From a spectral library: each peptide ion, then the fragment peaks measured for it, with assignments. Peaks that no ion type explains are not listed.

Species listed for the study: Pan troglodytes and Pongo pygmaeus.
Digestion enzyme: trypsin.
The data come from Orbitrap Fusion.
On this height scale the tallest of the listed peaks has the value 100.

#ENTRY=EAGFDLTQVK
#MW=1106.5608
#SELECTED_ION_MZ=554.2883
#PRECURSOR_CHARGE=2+
• 120.082 <31> <imm F>
• 147.114 <12> <y1>
• 173.092 <15> <a2>
• 183.076 <23> <b2-H2O>
• 246.180 <20> <y2>
• 320.126 <43> <int GFD>
• 374.236 <8> <y3>
• 387.168 <13> <b4-H2O>
• 442.264 <8> <int LTQV>
• 475.289 <50> <y4>
• 588.376 <31> <y5>
• 615.281 <8> <b6-H2O>
• 685.388 <12> <y6-H2O>
• 703.396 <65> <y6>
• 850.470 <15> <y7>
• 907.493 <100> <y8>
//
P(correct): 99%

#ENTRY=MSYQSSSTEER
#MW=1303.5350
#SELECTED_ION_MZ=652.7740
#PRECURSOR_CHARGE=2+
• 104.054 <8> <imm M>
• 136.075 <55> <imm Y>
• 175.120 <7> <y1>
• 191.086 <10> <a2>
• 201.070 <6> <b2-H2O>
• 219.081 <14> <b2>
• 223.109 <8> <int SY-CO>
• 251.106 <5> <int SY>
• 304.158 <15> <y2>
• 364.138 <23> <b3-H2O>
• 382.141 <5> <b3>
• 416.171 <6> <y3-NH3>
• 433.199 <5> <y3>
• 534.256 <7> <y4>
• 578.745 <3> <y10-NH3++>
• 708.318 <44> <y6>
• 777.348 <5> <y7-H2O>
• 795.360 <100> <y7>
• 905.401 <5> <y8-H2O>
• 906.372 <8> <y8-NH3>
• 923.400 <32> <y8>
• 1069.464 <4> <y9-NH3>
• 1086.480 <17> <y9>
• 1155.500 <3> <y10-H2O>
• 1156.481 <3> <y10-NH3>
//
P(correct): 99%

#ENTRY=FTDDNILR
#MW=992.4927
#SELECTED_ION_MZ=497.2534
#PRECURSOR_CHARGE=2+
• 120.080 <84> <imm F>
• 175.119 <7> <y1>
• 217.083 <2> <int TD>
• 221.129 <21> <a2>
• 231.112 <3> <b2-H2O>
• 249.124 <9> <b2>
• 271.177 <1> <y2-NH3>
• 288.207 <5> <y2>
• 346.146 <1> <b3-H2O>
• 401.285 <3> <y3>
• 479.179 <1> <b4>
• 515.335 <11> <y4>
• 593.221 <1> <b5>
• 630.359 <16> <y5>
• 727.365 <1> <y6-H2O>
• 728.365 <2> <y6-NH3>
• 745.378 <100> <y6>
• 828.426 <3> <y7-H2O>
• 829.404 <2> <y7-NH3>
• 846.431 <61> <y7>
//
P(correct): 99%

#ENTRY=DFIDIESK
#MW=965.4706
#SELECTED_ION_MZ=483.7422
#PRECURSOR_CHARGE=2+
• 120.081 <46> <imm F>
• 129.102 <4> <y1-H2O>
• 147.114 <3> <y1>
• 216.136 <3> <y2-H2O>
• 234.143 <16> <y2>
• 235.108 <100> <a2>
• 263.105 <18> <b2>
• 342.205 <5> <int IDI>
• 345.180 <5> <y3-H2O>
• 363.188 <5> <y3>
• 376.188 <3> <b3>
• 476.264 <10> <y4>
• 491.213 <3> <b4>
• 591.297 <53> <y5>
• 686.369 <5> <y6-H2O>
• 704.386 <84> <y6>
//
P(correct): 99%

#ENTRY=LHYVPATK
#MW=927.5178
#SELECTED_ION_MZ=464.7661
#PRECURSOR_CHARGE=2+
• 110.074 <30> <imm H>
• 130.087 <17> <y1-NH3>
• 136.073 <9> <imm Y>
• 147.111 <18> <y1>
• 223.158 <9> <a2>
• 248.161 <14> <y2>
• 251.152 <68> <b2>
• 398.240 <9> <y4-H2O>
• 414.219 <35> <b3>
• 416.249 <84> <y4>
• 513.288 <12> <b4>
• 515.321 <19> <y5>
• 678.375 <100> <y6>
• 815.453 <84> <y7>
//
P(correct): 99%